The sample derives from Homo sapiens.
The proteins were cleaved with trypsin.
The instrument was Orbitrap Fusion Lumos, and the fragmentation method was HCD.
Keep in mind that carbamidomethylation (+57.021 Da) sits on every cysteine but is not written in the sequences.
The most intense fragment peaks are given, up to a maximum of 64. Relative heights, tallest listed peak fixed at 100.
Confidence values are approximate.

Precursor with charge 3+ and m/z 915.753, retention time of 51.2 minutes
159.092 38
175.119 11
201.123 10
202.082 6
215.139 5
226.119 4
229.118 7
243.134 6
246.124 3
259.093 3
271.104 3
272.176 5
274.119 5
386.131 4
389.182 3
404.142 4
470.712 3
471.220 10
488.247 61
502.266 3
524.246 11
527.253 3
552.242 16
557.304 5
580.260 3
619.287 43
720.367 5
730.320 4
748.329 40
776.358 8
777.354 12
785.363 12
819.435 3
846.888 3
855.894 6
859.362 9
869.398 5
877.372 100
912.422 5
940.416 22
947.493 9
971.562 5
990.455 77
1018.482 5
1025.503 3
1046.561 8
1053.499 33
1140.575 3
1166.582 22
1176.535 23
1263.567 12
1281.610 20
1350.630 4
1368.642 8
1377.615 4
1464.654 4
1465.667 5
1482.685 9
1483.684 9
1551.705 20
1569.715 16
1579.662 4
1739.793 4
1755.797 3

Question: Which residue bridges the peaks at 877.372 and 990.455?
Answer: The match is leucine or isoleucine (L/I): gap 113.083, residue mass 113.084.

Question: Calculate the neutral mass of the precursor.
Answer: The calculation (m/z − 1.00728) × 3 returns 2744.237 Da.

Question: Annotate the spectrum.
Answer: y_1 +R at 175.12, y_4 +PSE at 488.25, y_5 +M at 619.29, y_6 +E at 748.33, y_7 +E at 877.37, y_8 +I at 990.46, y_9 +W at 1176.54, y_10 +S at 1263.57, y_11 +N at 1377.62, y_12 +S at 1464.65, y_13 +D at 1579.66, y_14 2+ +L at 846.89, b_2 +DL at 229.12, b_5 +EGH at 552.24, b_7 +PQ at 777.35, b_7 2+ at 389.18, b_8 +Y at 940.42, b_8 2+ at 470.71, b_9 +L at 1053.50, b_9 2+ at 527.25, b_10 +L at 1166.58, b_11 +D at 1281.61, b_12 +S at 1368.64, b_13 +N at 1482.69, b_14 +S at 1569.72, b_14 2+ at 785.36, b_15 +W at 1755.80, y_4-NH3 at 471.22, y_6-H2O at 730.32, y_7-H2O at 859.36, y_9-NH3 2+ at 580.26, b_12-H2O at 1350.63, b_13-NH3 at 1465.67, b_14-H2O at 1551.71, b_14-H2O 2+ at 776.36, b_15-H2O 2+ at 869.40, a_2 at 201.12, a_5 at 524.25, a_8 at 912.42, a_9 at 1025.50, internal SN at 202.08, internal LE-CO at 215.14, internal PQ at 226.12, internal LE at 243.13, internal SW-CO at 246.12, internal EE at 259.09, internal SW at 274.12, internal DSNS at 404.14, internal PQYL at 502.27, immonium W at 159.09, b_13 isotope at 1483.68

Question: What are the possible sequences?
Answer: DLEGHPQYLLDSNSWIEEMPSER
Posterior probability: 99%

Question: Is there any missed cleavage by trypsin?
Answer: No site was missed.